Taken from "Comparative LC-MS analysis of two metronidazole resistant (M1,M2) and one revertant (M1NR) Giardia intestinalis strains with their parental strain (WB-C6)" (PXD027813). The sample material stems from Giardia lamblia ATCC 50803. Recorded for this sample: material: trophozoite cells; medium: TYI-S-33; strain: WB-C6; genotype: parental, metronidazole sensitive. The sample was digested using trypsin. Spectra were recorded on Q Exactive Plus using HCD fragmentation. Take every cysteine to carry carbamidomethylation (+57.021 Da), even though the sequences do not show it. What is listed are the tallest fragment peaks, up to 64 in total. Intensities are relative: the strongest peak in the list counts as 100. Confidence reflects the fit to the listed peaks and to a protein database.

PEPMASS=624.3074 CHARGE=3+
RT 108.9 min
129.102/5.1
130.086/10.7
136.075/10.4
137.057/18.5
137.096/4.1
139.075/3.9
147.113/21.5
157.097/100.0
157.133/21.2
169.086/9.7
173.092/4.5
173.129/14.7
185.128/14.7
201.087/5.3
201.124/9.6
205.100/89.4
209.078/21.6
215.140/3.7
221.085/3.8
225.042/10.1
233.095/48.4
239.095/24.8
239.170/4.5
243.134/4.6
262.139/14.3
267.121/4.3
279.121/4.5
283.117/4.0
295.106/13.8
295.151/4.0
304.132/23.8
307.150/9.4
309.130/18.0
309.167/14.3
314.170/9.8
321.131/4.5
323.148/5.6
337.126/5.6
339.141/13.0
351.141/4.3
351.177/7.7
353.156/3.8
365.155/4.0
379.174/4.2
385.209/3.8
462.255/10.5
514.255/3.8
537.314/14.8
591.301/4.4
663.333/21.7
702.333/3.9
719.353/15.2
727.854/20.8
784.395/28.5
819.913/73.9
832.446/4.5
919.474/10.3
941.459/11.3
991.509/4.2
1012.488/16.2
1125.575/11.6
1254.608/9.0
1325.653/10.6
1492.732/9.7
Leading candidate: no confident match